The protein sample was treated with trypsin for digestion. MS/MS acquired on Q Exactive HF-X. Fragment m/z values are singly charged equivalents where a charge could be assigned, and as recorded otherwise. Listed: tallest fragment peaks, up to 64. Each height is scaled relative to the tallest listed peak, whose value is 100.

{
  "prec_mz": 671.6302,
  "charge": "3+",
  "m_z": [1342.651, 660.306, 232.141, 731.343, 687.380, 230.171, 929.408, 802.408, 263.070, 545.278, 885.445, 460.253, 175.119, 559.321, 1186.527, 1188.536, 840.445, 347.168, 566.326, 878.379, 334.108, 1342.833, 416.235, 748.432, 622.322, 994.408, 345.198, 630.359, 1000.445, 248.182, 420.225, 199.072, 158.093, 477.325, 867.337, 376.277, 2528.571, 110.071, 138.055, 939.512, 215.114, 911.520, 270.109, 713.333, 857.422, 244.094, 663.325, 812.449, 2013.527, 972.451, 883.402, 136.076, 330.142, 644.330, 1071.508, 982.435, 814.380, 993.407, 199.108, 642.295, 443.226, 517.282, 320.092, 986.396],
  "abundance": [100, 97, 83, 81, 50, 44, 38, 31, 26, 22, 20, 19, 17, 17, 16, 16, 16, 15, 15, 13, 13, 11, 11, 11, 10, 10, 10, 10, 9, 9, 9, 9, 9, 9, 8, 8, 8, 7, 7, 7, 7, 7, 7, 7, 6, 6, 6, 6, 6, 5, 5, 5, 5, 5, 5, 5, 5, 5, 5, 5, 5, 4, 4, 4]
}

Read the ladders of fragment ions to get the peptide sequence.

With m/z 671.6302 and charge 3+, the precursor has a neutral mass of 2011.869 Da.

y series, reading in from the C-terminus, initial value water plus a proton (19.018):
y1 175.119: +156.101 = R
y2 232.141: +57.022 = G
y3 347.168: +115.027 = D
y4 460.253: +113.085 = L/I
y5 559.321: +99.068 = V
y6 630.359: +71.038 = A
y7 687.380: +57.021 = G
y8 802.408: +115.028 = D
Intact peptide (MH+) less the final y ion: 1210.47 = a gap, left open

Reading from the N-terminal end, the b series starts at a proton (1.007):
b1 345.198: +344.191 = D with the terminal +229.16
b2 416.235: +71.037 = A
b3 545.278: +129.043 = E
b4 660.306: +115.028 = D
b5 731.343: +71.037 = A
b6 878.379: +147.036 = M(+15.99)
b7 993.407: +115.028 = D

Across the two ladders, b 993.407 to the complement of y 802.408: 218.07 = possibly A + M(+15.99), or M + S

Combined: (+229.16)-DAEDAM(+15.99)D(218.07 Da)DGAVLDGR. These steps give only the mass of each gap. L stands for leucine or isoleucine, which have the same mass.

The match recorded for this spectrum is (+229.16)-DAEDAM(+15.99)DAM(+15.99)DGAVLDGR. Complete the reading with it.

218.07 Da is AM(+15.99), whose residues add up to 218.073.
Calculated mass 2011.867 Da; observed 2011.869 Da.

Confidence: 0.99
Peak identities: 158.093: y1-NH3, 175.119: y1, 215.114: y2-NH3, 230.171: cleaved tag, 232.141: y2, 244.094: internal DGA, 263.070: internal M(+15.99)D, 320.092: internal M(+15.99)DG, 330.142: y3-NH3, 334.108: internal DAM(+15.99), 345.198: b1, 347.168: y3, 416.235: b2, 443.226: y4-NH3, 460.253: y4, 517.282: a3, 545.278: b3, 559.321: y5, 630.359: y6, 642.295: b4-H2O, 660.306: b4, 687.380: y7, 713.333: b5-H2O, 731.343: b5, 802.408: y8, 814.380: b6-CH4SO, 878.379: b6, 885.445: y9-CH4SO, 929.408: b7-CH4SO, 993.407: b7, 1000.445: b8-CH4SO, 1071.508: y11-CH4SO